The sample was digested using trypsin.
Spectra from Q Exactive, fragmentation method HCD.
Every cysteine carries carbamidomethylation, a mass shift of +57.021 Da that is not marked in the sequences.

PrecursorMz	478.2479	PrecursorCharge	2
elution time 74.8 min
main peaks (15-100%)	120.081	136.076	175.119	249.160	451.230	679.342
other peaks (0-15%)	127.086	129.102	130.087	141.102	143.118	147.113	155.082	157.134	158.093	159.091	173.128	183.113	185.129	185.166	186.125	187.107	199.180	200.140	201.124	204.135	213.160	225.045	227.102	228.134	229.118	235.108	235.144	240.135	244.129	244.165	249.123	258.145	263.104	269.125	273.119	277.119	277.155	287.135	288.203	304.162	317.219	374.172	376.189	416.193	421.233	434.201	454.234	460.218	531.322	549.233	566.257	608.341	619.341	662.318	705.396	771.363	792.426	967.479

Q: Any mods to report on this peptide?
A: No reportable modification.

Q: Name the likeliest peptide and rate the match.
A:
1. YILDFER (99%)

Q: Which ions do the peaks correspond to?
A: imm(Y) at 136.076, y5 at 679.342, a2 at 249.160, y3 at 451.230, y1 at 175.119, imm(F) at 120.081, y4 at 566.257, y6 at 792.426, y3-NH3 at 434.201, b2 at 277.155, internal FE at 277.119, y1-NH3 at 158.093, y2-NH3 at 287.135, internal LD at 229.118, internal DF-CO at 235.108, y4-NH3 at 549.233, internal LD-CO at 201.124, internal LDF at 376.189, internal FE-CO at 249.123, internal DF at 263.104, y5-NH3 at 662.318, y2 at 304.162